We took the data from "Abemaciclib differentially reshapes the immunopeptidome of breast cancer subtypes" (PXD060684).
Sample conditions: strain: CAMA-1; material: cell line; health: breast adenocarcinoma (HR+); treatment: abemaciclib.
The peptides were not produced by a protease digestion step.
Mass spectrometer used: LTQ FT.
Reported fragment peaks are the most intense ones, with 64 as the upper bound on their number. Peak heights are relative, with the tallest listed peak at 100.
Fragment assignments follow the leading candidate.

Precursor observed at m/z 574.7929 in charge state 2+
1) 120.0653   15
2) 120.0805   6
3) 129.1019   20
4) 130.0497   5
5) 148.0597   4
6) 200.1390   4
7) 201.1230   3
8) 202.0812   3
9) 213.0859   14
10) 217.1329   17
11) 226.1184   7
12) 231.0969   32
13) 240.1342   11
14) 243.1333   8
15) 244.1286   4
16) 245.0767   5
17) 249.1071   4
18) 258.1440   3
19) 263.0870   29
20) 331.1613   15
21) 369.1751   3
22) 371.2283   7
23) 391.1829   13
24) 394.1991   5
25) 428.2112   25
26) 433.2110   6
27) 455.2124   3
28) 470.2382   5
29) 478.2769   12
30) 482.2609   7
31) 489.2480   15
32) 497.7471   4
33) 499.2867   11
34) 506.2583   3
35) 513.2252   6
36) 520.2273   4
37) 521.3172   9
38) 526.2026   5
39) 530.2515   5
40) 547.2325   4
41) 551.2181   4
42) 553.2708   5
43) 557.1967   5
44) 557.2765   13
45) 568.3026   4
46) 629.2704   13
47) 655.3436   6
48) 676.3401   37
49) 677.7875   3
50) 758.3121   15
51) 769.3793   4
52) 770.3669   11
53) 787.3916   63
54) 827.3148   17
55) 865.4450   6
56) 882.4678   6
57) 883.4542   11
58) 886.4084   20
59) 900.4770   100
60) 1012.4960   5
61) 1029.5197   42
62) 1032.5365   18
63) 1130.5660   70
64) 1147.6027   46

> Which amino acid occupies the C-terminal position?
T = threonine.

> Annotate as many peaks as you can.
y1	120.0653
y2	249.1071
b2	258.1440
b3	371.2283
b4	499.2867
b7	787.3916
b7^2	394.1991
b8	900.4770
b9	1029.5197
y2-18	231.0969
b2-18	240.1342
b4-17	482.2609
b5-18	568.3026
b6-18	655.3436
b7-18	769.3793
b7-17	770.3669
b8-18	882.4678
b8-17	883.4542
b9-17	1012.4960
b9-18^2	506.2583

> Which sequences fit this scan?
KEIQSSNLET
Reliability: 99%
Competing matches: none

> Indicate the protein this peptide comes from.
Huntingtin-interacting protein K (HYPK, Q9NX55), residues 45 to 54.

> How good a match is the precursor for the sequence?
Using the theoretical m/z of 574.7933, one obtains an error of -0.7 ppm.

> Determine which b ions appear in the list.
b2, b3, b4, b7, b8 and b9.

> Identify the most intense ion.
Peak at m/z 900.4770, assigned b8: the first 8 residues (KEIQSSNL), charge 1+.